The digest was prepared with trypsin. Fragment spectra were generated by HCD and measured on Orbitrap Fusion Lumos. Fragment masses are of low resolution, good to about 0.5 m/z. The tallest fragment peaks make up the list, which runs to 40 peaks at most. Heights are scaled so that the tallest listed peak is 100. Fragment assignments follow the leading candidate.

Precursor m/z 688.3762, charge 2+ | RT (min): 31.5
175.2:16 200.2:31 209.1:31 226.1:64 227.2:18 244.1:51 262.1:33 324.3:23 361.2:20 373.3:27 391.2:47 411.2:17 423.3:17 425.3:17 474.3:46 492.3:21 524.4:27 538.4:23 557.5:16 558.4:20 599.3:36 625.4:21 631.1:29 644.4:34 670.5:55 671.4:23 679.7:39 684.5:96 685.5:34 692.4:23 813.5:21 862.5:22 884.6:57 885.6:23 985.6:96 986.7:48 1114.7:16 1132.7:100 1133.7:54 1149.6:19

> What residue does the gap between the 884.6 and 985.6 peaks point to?
Peak-to-peak difference 101.0; matches threonine (T), residue mass 101.0.

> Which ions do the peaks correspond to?
y2 +DK (262.1), y3 +V (361.2), y4 +L (474.3), y6 +PI (684.5), y7 +E (813.5), y8 +A (884.6), y9 +T (985.6), y10 +F (1132.7), y11 2+ +K (631.1), b2 +DK (244.1), b3 +F (391.2), b4 +T (492.3), b6 +AE (692.4), b10 (1114.7), b2-H2O (226.1), b3-H2O (373.3), parent-H2O 2+ (679.7), y6 iso1 (685.5), y8 iso1 (885.6), y9 iso1 (986.7), y10 iso1 (1133.7)

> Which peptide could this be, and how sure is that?
DKFTAEPILVDK
Confidence: 0.99

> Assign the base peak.
Assignment for m/z 1132.7: y10, i.e. the last 10 residues (FTAEPILVDK), charge 1+.